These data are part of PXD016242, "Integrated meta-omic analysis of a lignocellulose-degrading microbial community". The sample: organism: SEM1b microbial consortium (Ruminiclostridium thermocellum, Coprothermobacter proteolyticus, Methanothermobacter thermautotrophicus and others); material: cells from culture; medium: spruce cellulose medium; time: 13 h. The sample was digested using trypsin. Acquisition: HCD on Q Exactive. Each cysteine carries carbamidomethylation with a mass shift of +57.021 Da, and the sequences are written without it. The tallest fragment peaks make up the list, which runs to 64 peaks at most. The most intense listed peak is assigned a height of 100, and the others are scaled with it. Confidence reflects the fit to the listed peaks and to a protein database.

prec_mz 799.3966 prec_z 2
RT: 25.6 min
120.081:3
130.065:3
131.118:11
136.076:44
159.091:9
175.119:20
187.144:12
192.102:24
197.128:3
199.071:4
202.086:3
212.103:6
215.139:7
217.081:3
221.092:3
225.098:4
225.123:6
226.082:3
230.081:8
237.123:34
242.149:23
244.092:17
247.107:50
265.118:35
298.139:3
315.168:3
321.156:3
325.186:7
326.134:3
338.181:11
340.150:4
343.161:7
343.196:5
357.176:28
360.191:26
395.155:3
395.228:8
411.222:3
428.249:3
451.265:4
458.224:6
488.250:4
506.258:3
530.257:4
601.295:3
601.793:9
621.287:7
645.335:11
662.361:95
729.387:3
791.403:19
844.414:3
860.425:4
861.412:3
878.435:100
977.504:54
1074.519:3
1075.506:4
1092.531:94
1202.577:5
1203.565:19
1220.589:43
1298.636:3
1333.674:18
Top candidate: YTLQDVSEPNLYR
Match confidence: very strong
PTMs: none | Chemical formula: C71H108N18O24 | Monoisotopic mass: 1596.7784 Da | Precursor mass error: +0.2 ppm | Matched intensity: 87% | Backbone bonds with an ion: 10 of 12 | From protein: Pyruvate carboxyltransferase (Cthe_3157, A3DK73) | Taxon: Acetivibrio thermocellus | Precursor neutral mass: 1596.779 Da | Order not fixed by the main ion series: Y1-T2, P9-N10
Fragment matches:
- y1, 175.119
- y2, 338.181
- y3, 451.265
- y5, 662.361
- y6, 791.403
- y7, 878.435
- y8, 977.504
- y9, 1092.531
- y10, 1220.589
- y11, 1333.674
- b2, 265.118
- b4, 506.258
- b5, 621.287
- y2-NH3, 321.156
- y5-NH3, 645.335
- y7-H2O, 860.425
- y7-NH3, 861.412
- y9-H2O, 1074.519
- y9-NH3, 1075.506
- y10-H2O, 1202.577
- y10-NH3, 1203.565
- y10-H2O(2+), 601.793
- b2-H2O, 247.107
- b3-H2O, 360.191
- b4-H2O, 488.250
- a2, 237.123
- int. TL-CO, 187.144
- int. TL-H2O, 197.128
- int. SE-H2O, 199.071
- int. PN, 212.103
- int. TL, 215.139
- int. SE, 217.081
- int. LQ, 242.149
- int. QD, 244.092
- int. PNL, 325.186
- int. QDV, 343.161
- int. TLQ, 343.196
- int. LQD, 357.176
- int. TLQD, 458.224
- immonium Y, 136.076